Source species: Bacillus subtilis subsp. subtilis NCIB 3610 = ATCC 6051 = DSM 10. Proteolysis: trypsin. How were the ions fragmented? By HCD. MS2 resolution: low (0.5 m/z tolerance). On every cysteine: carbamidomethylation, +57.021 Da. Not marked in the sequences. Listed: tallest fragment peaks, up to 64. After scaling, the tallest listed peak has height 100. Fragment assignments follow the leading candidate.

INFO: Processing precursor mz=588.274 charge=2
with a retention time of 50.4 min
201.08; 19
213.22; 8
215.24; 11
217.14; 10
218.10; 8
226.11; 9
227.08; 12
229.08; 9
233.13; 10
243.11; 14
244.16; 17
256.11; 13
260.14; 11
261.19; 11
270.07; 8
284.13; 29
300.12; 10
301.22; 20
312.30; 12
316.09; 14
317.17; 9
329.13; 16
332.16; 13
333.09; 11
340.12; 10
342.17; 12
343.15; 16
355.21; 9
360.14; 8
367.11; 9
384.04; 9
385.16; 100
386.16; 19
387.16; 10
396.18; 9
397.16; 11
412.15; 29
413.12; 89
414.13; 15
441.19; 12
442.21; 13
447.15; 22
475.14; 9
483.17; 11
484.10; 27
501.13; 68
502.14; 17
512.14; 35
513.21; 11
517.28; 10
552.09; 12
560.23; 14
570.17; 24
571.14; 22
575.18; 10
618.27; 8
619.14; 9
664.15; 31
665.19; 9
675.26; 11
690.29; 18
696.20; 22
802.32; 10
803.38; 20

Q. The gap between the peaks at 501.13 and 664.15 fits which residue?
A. gap=163.02; residue=tyrosine (Y); residue mass=163.06

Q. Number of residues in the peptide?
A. 11 residues in total.

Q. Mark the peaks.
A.
| m/z | ion |
|---|---|
| 333.09 | y(3) |
| 501.13 | y(5) |
| 664.15 | y(6) |
| 243.11 | b(2) |
| 300.12 | b(3) |
| 413.12 | b(4) |
| 512.14 | b(5) |
| 675.26 | b(6) |
| 483.17 | y(5)-H2O |
| 396.18 | b(4)-NH3 |
| 385.16 | a(4) |
| 414.13 | b(4) isotope |
| 502.14 | y(5) isotope |
| 513.21 | b(5) isotope |
| 665.19 | y(6) isotope |

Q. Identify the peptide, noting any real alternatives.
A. [Gln->pyro-Glu]-QMGIVYPADQA (0.99)

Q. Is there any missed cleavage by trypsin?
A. None.

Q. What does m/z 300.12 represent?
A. For m/z 300.12, the assignment is b(3): the first 3 residues (QMG), charge 1+.

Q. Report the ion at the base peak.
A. Ion: a(4). m/z: 385.16. Corresponds to the first 4 residues (QMGI), charge 1+, minus CO.

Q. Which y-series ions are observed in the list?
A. y3, y5 and y6.